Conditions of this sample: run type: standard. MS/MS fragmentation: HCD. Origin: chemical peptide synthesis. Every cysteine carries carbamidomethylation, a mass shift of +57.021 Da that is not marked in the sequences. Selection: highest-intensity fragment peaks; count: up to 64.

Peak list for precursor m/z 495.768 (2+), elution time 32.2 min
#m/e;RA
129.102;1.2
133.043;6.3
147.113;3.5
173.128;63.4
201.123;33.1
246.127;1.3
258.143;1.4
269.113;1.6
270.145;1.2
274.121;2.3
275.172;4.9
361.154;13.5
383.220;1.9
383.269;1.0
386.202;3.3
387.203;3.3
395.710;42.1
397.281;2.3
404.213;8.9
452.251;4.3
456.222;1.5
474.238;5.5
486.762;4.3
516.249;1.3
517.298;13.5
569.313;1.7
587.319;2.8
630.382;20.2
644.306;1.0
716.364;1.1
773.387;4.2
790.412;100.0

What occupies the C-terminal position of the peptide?
The residue is lysine (K).

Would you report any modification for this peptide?
No, there is none to report.

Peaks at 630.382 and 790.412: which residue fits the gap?
gap=160.030; residue=cysteine (C) with carbamidomethylation; residue mass=160.031

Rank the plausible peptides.
SICLLEQK - very strong

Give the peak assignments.
147.11 = y1 | 275.17 = y2 | 404.21 = y3 | 517.30 = y4 | 630.38 = y5 | 790.41 = y6 | 395.71 = y6++ | 452.25 = y7++ | 201.12 = b2 | 361.15 = b3 | 474.24 = b4 | 587.32 = b5 | 716.36 = b6 | 129.10 = y1-H2O | 258.14 = y2-NH3 | 386.20 = y3-H2O | 773.39 = y6-NH3 | 456.22 = b4-H2O | 569.31 = b5-H2O | 173.13 = a2 | 486.76 = parent-H2O++ | 246.13 = IC-CO internal | 274.12 = IC internal | 387.20 = ICL internal | 516.25 = CLLE internal | 133.04 = Imm-C(cam)

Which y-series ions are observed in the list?
y1, y2, y3, y4, y5, y6 and y7.